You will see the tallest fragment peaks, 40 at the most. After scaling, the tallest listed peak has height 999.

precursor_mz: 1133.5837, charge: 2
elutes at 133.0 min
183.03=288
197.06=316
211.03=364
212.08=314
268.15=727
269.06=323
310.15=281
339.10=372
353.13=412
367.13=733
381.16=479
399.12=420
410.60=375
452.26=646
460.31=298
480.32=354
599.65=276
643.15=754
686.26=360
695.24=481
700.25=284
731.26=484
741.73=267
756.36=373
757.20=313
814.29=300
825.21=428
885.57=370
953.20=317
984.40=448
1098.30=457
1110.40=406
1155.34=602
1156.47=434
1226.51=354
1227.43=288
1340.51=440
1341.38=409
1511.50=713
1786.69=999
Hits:
  IPVAVFEGINAGDSDYSAVITK, fairly high
Monoisotopic mass: 2265.1529 Da
Error: -0.0 ppm
Matched intensity: 40%
Backbone bonds with an ion: 10 of 21
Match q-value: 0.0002
Order not fixed by the main ion series: I1-P2, F6-E7, G8-I9, D13-A18, V19-K22
Fragment ions: 460.31 = y4, 1098.30 = y10, 1155.34 = y11, 1226.51 = y12, 1340.51 = y13, 1786.69 = y17, 211.03 = b2, 310.15 = b3, 381.16 = b4, 480.32 = b5, 756.36 = b7, 183.03 = a2, 353.13 = a4, 1156.47 = y11 isotope, 1227.43 = y12 isotope, 1341.38 = y13 isotope

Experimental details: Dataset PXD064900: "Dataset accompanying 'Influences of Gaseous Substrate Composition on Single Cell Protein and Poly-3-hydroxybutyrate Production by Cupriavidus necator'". In terms of species, the sample is from Cupriavidus necator H16. Cupriavidus necator was grown in bioreactors on different H2:CO2 gas ratios (1:1, 3:1, 8:1) to study single cell protein and PHB production. Cell pellets were sampled on days 0, 1 and 7 for label-free proteomics to compare protein expression across gas ratios and time. Cell lysis and trypsin digestion by pressure cycling; nanoLC 240 min on Ultimate 3000 with Orbitrap Fusion Lumos, data-dependent OT-IT acquisition; label-free quantification in Proteome Discoverer. Recorded for this sample: strain: H16 (ATCC 17699); material: cell pellet; medium: defined minimal medium DSM 55 modified. Proteolysis: trypsin. MS instrument: Orbitrap Fusion Lumos. Fragment masses are of low resolution, good to about 0.5 m/z.